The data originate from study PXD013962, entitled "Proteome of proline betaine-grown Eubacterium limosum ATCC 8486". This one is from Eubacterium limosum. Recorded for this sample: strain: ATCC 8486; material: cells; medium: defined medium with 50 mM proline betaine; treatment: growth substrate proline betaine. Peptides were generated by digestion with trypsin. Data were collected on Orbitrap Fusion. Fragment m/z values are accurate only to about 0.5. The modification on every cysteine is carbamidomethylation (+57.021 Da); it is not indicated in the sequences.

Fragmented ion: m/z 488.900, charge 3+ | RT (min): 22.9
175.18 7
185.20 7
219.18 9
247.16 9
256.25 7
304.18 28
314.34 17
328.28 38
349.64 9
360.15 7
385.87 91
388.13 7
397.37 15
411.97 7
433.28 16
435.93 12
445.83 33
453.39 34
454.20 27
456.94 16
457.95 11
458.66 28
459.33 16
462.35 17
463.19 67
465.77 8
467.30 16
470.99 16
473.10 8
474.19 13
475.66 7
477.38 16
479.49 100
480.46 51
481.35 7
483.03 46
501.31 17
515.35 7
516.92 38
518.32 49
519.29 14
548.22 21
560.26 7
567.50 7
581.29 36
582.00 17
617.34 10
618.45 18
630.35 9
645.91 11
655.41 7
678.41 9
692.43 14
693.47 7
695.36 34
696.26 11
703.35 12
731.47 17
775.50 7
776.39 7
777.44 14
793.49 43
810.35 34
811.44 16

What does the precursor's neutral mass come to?
1463.678 Da, calculated as (m/z − 1.00728) × 3.

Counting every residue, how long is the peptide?
11 amino acid residues.

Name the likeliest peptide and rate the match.
RLTFHDFDEER 99%

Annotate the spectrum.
[(175.18, "y1+"), (304.18, "y2+"), (328.28, "b5++"), (385.87, "b6++"), (433.28, "y3+"), (459.33, "b7++"), (474.19, "y7++"), (483.03, "precursor-H2O+++"), (501.31, "b4-NH3+"), (516.92, "b8++"), (518.32, "b4+"), (519.29, "b4+ M+1"), (548.22, "y4+"), (581.29, "b9++"), (645.91, "b10++ or y10-H2O++"), (655.41, "b5+"), (695.36, "y5+"), (696.26, "y5+ M+1"), (810.35, "y6+"), (811.44, "y6+ M+1")]

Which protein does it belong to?
Transglutaminase-like domain-containing protein (B2M23_13865, A0AAC9W3Y8), residues 435 to 445; number of other genes with the same peptide: 1.

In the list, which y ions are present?
y1, y2, y3, y4, y5, y6 and y7.

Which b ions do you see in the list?
b4, b5, b6, b7, b8 and b9.

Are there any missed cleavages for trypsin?
n = 1; after R1.